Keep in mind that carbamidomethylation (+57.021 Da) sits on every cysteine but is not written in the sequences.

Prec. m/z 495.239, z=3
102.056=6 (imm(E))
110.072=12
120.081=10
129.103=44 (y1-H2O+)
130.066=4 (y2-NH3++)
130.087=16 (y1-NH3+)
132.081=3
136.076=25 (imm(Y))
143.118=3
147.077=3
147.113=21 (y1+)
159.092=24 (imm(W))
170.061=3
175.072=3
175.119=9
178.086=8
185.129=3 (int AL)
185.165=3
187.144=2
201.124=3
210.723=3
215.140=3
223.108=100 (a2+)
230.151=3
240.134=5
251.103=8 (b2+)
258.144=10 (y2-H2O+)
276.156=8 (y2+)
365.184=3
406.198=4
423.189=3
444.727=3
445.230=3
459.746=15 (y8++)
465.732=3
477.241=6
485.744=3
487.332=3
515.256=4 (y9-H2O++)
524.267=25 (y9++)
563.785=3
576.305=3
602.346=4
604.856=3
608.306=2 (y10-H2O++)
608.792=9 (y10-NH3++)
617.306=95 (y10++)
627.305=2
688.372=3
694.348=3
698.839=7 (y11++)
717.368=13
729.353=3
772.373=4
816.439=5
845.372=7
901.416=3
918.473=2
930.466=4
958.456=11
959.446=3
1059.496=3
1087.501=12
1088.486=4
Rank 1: SYWEMRGNALEK (secure, 99%)
Modifications: none
Calculated monoisotopic mass: 1482.6925 Da
Explained intensity: 68%
Bonds covered: 6 of 11
Source protein: Focal adhesion kinase 1 (PTK2, Q05397)
Species: Homo sapiens
Neutral mass: 1482.695 Da

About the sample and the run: The sample is from Homo sapiens. Sample conditions: material: cultured breast cancer cells. Enzyme used for proteolysis: trypsin. Fragmented by HCD.